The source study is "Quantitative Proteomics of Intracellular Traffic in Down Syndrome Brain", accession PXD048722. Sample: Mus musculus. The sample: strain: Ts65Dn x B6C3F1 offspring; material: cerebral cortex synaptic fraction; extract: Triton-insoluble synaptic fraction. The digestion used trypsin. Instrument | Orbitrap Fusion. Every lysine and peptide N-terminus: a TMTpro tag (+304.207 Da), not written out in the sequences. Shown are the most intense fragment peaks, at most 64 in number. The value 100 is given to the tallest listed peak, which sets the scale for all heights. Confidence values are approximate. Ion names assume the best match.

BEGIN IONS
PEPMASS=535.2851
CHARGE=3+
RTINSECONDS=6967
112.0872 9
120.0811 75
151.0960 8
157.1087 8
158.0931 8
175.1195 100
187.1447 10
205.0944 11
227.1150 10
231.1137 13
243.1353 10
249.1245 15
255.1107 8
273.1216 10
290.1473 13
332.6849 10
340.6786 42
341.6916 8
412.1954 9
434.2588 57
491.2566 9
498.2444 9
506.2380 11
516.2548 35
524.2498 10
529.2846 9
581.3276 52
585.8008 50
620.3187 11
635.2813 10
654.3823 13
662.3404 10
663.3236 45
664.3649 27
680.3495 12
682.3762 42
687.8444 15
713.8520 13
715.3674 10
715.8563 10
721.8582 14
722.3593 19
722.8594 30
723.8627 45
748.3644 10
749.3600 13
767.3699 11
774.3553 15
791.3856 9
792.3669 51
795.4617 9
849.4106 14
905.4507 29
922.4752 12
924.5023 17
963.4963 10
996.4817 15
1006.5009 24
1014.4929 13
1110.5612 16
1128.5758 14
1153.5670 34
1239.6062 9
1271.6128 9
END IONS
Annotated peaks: 112.0872 is imm R-NH3; 120.0811 is imm F; 157.1087 is y1-H2O; 158.0931 is y1-NH3; 175.1195 is y1; 231.1137 is int(FT-H2O); 243.1353 is int(LE); 249.1245 is int(FT); 273.1216 is y2-NH3; 290.1473 is y2; 340.6786 is y5 2+; 434.2588 is b1; 506.2380 is int(FSRD); 516.2548 is y4-NH3; 529.2846 is precursor-H2O 3+; 581.3276 is b2; 585.8008 is y9 2+; 654.3823 is a3; 662.3404 is y5-H2O; 663.3236 is y5-NH3; 664.3649 is b3-H2O; 680.3495 is y5; 682.3762 is b3; 715.3674 is b9 2+; 791.3856 is y6-H2O; 792.3669 is y6-NH3; 795.4617 is b4; 905.4507 is y7-NH3; 922.4752 is y7; 924.5023 is b5; 1006.5009 is y8-NH3; 1153.5670 is y9-NH3
Rank 1: EFTLEFSRDR
Probability correct: 99%
Precursor mass error: +0.5 ppm
Bonds covered: 7 of 9
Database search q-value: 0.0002